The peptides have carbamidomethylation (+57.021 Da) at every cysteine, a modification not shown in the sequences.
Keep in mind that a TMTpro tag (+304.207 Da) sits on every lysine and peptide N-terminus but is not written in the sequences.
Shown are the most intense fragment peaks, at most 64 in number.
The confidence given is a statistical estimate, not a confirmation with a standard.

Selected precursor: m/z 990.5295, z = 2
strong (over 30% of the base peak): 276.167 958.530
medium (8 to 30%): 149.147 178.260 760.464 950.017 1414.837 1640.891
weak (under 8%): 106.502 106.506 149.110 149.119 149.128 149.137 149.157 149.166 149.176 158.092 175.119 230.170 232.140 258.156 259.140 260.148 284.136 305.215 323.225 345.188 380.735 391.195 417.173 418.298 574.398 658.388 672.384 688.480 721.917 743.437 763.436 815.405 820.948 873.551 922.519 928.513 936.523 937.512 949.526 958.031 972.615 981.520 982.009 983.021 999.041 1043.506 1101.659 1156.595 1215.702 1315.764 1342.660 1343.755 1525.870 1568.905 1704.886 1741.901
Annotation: 175.12 y1, 276.17 y2, 391.20 y3, 418.30 b1, 574.40 b2, 760.46 b4, 873.55 b5, 972.62 b6, 1101.66 b7, 1215.70 b8, 1343.76 b9, 672.38 b9^2+, 721.92 b10^2+, 1704.89 b12, 158.09 y1-NH3, 258.16 y2-H2O, 259.14 y2-NH3, 815.41 y7-CH4SO, 1043.51 y9-CH4SO, 1156.60 y10-CH4SO, 1342.66 y12-CH4SO, 743.44 b4-NH3, 1525.87 b11-CH4SO, 1640.89 b12-CH4SO, 1315.76 a9, 958.53 precursor-CH4SO^2+, 981.52 precursor-H2O^2+, 982.01 precursor-NH3^2+, 305.22 tag ion
Proposed peptide: IRADIVENQVM[+15.9949]DTR (confidence 0.99)
Mods: oxidation on M11 | Precursor error: +0.7 ppm | Cleavages seen: 12 of 13 | Order not shown by the fragments: A3-D4

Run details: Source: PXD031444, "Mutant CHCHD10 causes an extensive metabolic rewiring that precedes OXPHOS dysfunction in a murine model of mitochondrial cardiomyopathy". Sample: Mus musculus. The study asks how mutant CHCHD10 drives metabolic rewiring and the mitochondrial integrated stress response in the heart before bioenergetic failure. Heart tissue from CHCHD10 knock-in mutant mice and wild-type controls was profiled by proteomics. Enzyme used for proteolysis: trypsin. MS2 spectra: HCD, acquired on Orbitrap Fusion Lumos.